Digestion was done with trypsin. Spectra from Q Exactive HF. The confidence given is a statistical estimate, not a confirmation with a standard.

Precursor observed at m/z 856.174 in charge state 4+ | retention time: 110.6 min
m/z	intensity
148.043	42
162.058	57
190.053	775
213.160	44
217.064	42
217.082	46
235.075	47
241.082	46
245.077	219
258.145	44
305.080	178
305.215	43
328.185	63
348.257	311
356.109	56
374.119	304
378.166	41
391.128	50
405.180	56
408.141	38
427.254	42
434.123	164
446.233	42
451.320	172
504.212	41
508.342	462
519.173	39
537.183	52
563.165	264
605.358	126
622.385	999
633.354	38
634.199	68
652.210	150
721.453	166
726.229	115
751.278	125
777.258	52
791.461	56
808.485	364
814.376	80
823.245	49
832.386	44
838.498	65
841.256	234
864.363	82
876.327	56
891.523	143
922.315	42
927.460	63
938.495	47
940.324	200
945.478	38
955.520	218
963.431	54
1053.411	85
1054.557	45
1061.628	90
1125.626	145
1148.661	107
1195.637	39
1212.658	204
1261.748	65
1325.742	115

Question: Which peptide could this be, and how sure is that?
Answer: (ac)-M(ox)DEEYDVIVLGTGLTEC(cam)ILSGIM(ox)SVNGK(tmtpro)
Assignment confidence: 99%
Other candidates: none close

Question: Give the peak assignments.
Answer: 451.320 (y1), 508.342 (y2), 622.385 (y3), 721.453 (y4), 808.485 (y5), 955.520 (y6), 1125.626 (y8), 1212.658 (y9), 1325.742 (y10), 190.053 (b1), 305.080 (b2), 434.123 (b3), 563.165 (b4), 726.229 (b5), 841.256 (b6), 940.324 (b7), 1053.411 (b8), 605.358 (y3-NH3), 791.461 (y5-NH3), 891.523 (y6-CH4SO), 938.495 (y6-NH3), 1061.628 (y8-CH4SO), 1148.661 (y9-CH4SO), 1195.637 (y9-NH3), 1261.748 (y10-CH4SO), 241.082 (b2-CH4SO), 777.258 (b6-CH4SO), 823.245 (b6-H2O), 876.327 (b7-CH4SO), 922.315 (b7-H2O), 162.058 (a1), 213.160 (internal-VI), 217.064 (internal-M(ox)S-H2O), 217.082 (internal-DE-CO), 235.075 (internal-M(ox)S), 245.077 (internal-DE), 258.145 (internal-LSG), 328.185 (internal-DVI), 356.109 (internal-DEE-H2O), 374.119 (internal-DEE), 378.166 (internal-YDV), 391.128 (internal-TEC(cam)), 405.180 (internal-SGIM(ox)), 408.141 (internal-EYD), 427.254 (internal-DVIV), 504.212 (internal-LTEC(cam)), 537.183 (internal-DEEY), 305.215 (whole tag)

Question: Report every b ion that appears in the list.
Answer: b1, b2, b3, b4, b5, b6, b7 and b8.

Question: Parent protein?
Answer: Rab GDP dissociation inhibitor alpha (Gdi1, P50398), residues 1 to 28.

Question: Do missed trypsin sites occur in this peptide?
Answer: The peptide contains none.

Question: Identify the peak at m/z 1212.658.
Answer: m/z 1212.658 is labelled y9, which refers to the last 9 residues (SGIMSVNGK), charge 1+.